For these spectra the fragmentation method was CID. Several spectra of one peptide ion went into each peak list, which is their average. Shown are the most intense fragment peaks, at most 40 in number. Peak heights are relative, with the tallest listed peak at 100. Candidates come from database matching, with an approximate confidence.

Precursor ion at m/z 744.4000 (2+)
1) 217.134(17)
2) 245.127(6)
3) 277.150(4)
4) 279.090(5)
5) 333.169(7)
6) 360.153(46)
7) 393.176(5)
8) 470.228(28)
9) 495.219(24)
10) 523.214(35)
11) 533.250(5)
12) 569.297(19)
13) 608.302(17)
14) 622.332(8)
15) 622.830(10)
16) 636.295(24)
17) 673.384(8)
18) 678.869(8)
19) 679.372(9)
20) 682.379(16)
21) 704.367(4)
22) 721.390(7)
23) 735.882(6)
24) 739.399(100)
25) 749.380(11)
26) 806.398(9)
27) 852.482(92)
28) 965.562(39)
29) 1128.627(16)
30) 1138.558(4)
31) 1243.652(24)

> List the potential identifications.
MIDYLLGLVHEGK
P(correct): 0.99

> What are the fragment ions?
a2 (217.13), b2 (245.13), int YL (277.15), int DY (279.09), y3 (333.17), b3 (360.15), y4 (470.23), a4 (495.22), b4 (523.21), y5 (569.30), a5 (608.30), y11^2 (622.33), y11^2 iso1 (622.83), b5 (636.30), y12^2 (678.87), y12^2 iso1 (679.37), y6 (682.38), y7-H2O (721.39), precursor-NH3^2 (735.88), y7 (739.40), b6 (749.38), b7 (806.40), y8 (852.48), y9 (965.56), y10 (1128.63), y11 (1243.65)

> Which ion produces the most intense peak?
The signal at m/z 739.399 is annotated y7: the last 7 residues (GLVHEGK), charge 1+.

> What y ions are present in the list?
y3, y4, y5, y6, y7, y8, y9, y10, y11 and y12.

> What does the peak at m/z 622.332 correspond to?
m/z 622.332 is assigned as y11^2, that is, the last 11 residues (DYLLGLVHEGK), charge 2+.